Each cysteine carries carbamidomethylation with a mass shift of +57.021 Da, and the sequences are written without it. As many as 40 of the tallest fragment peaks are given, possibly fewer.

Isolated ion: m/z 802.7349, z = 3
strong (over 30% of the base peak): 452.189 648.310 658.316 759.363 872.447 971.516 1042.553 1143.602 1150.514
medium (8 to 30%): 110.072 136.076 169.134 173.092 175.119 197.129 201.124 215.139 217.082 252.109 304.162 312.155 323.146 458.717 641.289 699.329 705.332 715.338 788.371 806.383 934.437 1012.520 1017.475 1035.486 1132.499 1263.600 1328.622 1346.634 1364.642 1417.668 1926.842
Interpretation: NHAEPVGTQTDITAVITPQEER
Certainty: 0.99
Next best: none
Modified residues: none
Theoretical neutral mass: 2405.1823 Da
Precursor mass error: +0.2 ppm
Matched intensity: 89%
Bonds covered: 17 of 21
Peak identities:
  872.447 y7
  658.316 y5
  759.363 y6
  971.516 y8
  1150.514 b11
  452.189 b4
  1143.602 y10
  1042.553 y9
  648.310 b6
  252.109 b2
  175.119 y1
  1346.634 b13-H2O
  806.383 b8
  788.371 b8-H2O
  1132.499 b11-H2O
  934.437 b9
  304.162 y2
  323.146 b3
  1035.486 b10
  1364.642 b13
  641.289 y5-NH3
  1417.668 b14-H2O
  705.332 b7
  1263.600 b12
  197.129 internal PV
  1017.475 b10-H2O
  215.139 internal IT
  458.717 b9-H2O++
  217.082 internal TD
  110.072 imm. H
  169.134 internal PV-CO
  173.092 internal TA

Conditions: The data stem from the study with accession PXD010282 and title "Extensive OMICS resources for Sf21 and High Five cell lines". Species in the dataset: Spodoptera frugiperda and Trichoplusia ni. Peptides were produced with trypsin as the protease. Note that fragments of known charge are reported as if singly charged.